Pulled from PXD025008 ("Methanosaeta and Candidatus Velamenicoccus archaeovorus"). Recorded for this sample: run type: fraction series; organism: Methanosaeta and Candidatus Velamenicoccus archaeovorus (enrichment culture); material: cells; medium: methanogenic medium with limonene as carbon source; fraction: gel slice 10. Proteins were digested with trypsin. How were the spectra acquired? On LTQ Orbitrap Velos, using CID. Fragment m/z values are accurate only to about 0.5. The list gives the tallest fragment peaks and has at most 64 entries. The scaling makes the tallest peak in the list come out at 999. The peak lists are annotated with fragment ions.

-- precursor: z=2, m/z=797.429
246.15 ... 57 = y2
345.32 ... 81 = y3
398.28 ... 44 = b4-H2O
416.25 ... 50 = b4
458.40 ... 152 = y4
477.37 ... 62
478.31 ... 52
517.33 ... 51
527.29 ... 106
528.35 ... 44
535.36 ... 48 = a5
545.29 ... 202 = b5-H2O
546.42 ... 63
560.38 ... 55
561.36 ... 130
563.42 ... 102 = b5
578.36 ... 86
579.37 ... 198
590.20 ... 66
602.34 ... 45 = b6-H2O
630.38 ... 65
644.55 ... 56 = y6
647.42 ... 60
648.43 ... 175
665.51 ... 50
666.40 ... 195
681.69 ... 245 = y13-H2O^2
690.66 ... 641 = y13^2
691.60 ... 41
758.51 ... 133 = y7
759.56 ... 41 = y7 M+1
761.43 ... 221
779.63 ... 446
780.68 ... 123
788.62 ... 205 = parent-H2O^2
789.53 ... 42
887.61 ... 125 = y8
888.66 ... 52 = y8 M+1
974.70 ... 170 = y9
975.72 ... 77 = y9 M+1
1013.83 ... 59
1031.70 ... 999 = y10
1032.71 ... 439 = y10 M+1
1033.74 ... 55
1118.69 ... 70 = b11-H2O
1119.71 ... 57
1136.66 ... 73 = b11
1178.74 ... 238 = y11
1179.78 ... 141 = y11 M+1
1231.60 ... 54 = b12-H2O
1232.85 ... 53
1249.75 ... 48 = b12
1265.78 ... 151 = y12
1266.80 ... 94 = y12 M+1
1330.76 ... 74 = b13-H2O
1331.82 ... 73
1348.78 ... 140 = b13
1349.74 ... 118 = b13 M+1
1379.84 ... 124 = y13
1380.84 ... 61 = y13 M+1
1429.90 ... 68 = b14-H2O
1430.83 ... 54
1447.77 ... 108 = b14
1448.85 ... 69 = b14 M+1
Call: TINSFGSENSVLVVK
Confidence: 99%
Modifications: none
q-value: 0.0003
Precursor neutral mass: 1592.843 Da
Order not shown by the fragments: T1-I2, S10-V11